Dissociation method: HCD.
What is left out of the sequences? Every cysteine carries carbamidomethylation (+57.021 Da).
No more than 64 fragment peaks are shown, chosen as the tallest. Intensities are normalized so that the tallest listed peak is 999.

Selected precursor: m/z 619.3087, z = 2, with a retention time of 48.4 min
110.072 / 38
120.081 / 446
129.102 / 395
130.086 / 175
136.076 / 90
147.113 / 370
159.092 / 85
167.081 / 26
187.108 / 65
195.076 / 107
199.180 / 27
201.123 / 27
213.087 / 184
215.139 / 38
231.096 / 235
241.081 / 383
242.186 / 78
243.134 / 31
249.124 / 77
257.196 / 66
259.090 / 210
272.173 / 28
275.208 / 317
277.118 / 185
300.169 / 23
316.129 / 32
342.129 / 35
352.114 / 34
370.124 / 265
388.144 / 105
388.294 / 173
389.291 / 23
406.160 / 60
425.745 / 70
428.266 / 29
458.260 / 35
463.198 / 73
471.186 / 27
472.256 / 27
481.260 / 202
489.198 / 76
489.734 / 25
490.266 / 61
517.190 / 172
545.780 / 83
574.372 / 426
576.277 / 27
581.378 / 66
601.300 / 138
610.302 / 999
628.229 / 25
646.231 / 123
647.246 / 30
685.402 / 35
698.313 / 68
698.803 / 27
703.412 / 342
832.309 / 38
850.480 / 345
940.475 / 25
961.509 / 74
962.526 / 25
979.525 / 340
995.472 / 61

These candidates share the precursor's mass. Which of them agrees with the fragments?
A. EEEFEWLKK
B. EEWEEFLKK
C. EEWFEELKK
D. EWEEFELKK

A
Totals of matched b and y ions: 10 for A, 6 for B, 6 for C and 4 for D.

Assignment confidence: 99%
Peak identities: y(1)+ (147.113) | y(2)+ (275.208) | y(3)+ (388.294) | y(4)+ (574.372) | y(5)+ (703.412) | y(6)+ (850.480) | y(6)++ (425.745) | y(7)+ (979.525) | y(7)++ (490.266) | b(2)+ (259.090) | y(1)-H2O+ (129.102) | y(1)-NH3+ (130.086) | y(2)-H2O+ (257.196) | y(5)-H2O+ (685.402) | y(7)-H2O+ (961.509) | y(7)-H2O++ (481.260) | y(8)-H2O++ (545.780) | b(2)-H2O+ (241.081) | b(3)-H2O+ (370.124) | b(4)-H2O+ (517.190) | b(5)-H2O+ (646.231) | b(6)-H2O+ (832.309) | a(2)+ (231.096) | parent-H2O++ (610.302) | internal LK (242.186) | internal EF-CO (249.124) | internal EF (277.118) | internal WL (300.169) | internal EW (316.129) | internal EEF (406.160) | internal WLK (428.266) | internal FEW (463.198) | internal FEWL (576.277) | immonium F (120.081) | immonium W (159.092)